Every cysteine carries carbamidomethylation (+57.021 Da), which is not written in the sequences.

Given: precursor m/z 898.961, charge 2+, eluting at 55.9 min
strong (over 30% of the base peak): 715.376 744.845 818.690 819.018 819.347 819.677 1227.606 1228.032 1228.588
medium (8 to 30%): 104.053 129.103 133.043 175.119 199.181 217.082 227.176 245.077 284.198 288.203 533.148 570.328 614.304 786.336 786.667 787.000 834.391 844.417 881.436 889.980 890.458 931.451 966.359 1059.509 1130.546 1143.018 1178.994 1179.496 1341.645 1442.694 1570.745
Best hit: IIGATNPAQSEPGTIRGD, probability 99%
Explained intensity: 38% | Bonds covered: 10 of 17 | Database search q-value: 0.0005 | Peptide ends: one end was not made by the enzyme | Residues whose order the peaks leave open: P12-D18
Fragment assignments: y12 = 1227.606; y7 = 715.376; y9 = 931.451; y13 = 1341.645; a2 = 199.181; y16 = 1570.745; y14 = 1442.694; y12^2+ = 614.304; y10 = 1059.509; y8 = 844.417; b3 = 284.198; b2 = 227.176; y11 = 1130.546; precursor-NH3^2+ = 890.458; b6 = 570.328

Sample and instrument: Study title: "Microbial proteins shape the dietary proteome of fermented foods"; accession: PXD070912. Conditions of this sample: material: tempeh; extract: SDS lysate, S-Trap tryptic peptides. The peptides come from proteins digested with trypsin. Instrument: Orbitrap Exploris 480; fragmentation: HCD.